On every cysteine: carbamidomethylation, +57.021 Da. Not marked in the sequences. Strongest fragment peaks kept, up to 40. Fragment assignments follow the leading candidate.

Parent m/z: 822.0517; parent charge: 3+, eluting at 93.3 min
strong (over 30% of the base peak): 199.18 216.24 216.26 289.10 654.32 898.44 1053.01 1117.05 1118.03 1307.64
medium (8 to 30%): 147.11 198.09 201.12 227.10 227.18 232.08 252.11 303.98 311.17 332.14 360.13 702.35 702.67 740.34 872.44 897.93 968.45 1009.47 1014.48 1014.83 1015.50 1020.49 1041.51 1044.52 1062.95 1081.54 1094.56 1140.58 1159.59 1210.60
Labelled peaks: 147.11 = y1, 1094.56 = y9, 897.93 = y15²⁺, 1053.01 = y18²⁺, 1117.05 = y20²⁺, 232.08 = b2, 289.10 = b3, 360.13 = b4, 1009.47 = b18²⁺, 332.14 = a4, 311.17 = internal-PNV, 654.32 = internal-PNVVED
Leading candidate: ACGAPNVVEDEIDQYLSRQDGK
Match probability: 0.90
Alternative assignments: nothing close
Calculated monoisotopic mass: 2463.1336 Da | Error: -0.1 ppm | Backbone bonds with an ion: 7 of 21 | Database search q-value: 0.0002 | Protein: NPL4 homolog, ubiquitin recognition factor (NPLOC4, F1N7U2) | Protein positions: 142-163 | Measured neutral mass: 2463.133 Da | Order taken from the database: A1-C2, P5-V7, V8-D13, Q14-R18, Q19-G21

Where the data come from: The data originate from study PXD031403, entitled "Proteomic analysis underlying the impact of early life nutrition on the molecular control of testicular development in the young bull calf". Organism: Bos taurus. Experimental condition: material: testes parenchyma. The peptides result from digestion with trypsin. Instrument = Q Exactive; fragmentation = HCD.